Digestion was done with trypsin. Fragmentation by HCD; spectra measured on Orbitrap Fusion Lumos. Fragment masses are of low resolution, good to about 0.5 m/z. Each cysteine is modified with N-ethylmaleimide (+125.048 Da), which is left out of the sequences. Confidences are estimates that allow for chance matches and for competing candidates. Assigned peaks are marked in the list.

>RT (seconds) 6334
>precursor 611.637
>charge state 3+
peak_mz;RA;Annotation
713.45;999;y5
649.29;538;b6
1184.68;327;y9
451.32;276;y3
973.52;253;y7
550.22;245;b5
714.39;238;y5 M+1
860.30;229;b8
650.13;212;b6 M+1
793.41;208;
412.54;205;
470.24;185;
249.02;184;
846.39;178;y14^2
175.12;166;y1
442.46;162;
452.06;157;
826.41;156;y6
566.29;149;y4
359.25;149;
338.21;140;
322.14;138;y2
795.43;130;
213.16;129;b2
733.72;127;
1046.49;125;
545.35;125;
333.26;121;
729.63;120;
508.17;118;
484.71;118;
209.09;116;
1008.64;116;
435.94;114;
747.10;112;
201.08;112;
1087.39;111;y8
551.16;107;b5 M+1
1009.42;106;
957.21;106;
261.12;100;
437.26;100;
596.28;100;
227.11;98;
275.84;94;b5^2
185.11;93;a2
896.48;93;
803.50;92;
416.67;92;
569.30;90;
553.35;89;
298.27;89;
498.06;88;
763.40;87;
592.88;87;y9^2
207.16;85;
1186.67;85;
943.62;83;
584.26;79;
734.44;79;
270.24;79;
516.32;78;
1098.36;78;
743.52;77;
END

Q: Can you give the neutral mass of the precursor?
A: Using (m/z − 1.00728) × 3, the mass is 1831.889 Da.

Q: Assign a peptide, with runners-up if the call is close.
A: (ac)-VAEAHVPNFIFDEFR 0.90

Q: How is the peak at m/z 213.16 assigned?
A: It is b2 at m/z 213.16: the first 2 residues (VA), charge 1+.

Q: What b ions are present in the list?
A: b2, b5, b6 and b8.

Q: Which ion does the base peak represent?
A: The peak at m/z 713.45 comes from y5, that is, the last 5 residues (FDEFR), charge 1+.